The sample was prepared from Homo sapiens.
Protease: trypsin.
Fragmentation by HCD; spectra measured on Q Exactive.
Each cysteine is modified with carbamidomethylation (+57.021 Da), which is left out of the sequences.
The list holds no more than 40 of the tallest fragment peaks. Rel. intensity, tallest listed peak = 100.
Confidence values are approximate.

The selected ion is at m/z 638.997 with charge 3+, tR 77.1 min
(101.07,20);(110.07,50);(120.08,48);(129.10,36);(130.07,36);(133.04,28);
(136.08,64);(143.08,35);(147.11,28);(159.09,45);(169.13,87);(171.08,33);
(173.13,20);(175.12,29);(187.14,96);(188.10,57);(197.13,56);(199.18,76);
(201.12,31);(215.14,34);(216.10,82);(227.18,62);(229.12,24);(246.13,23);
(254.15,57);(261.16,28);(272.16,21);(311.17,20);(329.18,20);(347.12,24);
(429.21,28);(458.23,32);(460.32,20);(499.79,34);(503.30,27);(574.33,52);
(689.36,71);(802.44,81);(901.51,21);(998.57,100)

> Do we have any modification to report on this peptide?
Yes, record a diglycine remnant of ubiquitin on K13.

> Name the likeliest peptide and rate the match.
1. NTLEWCLPVIDAK(+114.04)NK	0.99

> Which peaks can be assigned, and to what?
129.10 is y1-H2O, 133.04 is immonium C(cam), 147.11 is y1, 159.09 is immonium W, 169.13 is internal PV-CO, 187.14 is internal TL-CO, 188.10 is a2, 197.13 is internal PV, 201.12 is internal ID-CO, 215.14 is internal TL, 216.10 is b2, 229.12 is internal ID, 261.16 is y2, 311.17 is b3-H2O, 329.18 is b3, 347.12 is internal WC, 429.21 is internal DAK(+114.04), 458.23 is b4, 499.79 is y8++, 503.30 is y3, 574.33 is y4, 689.36 is y5, 802.44 is y6, 901.51 is y7, 998.57 is y8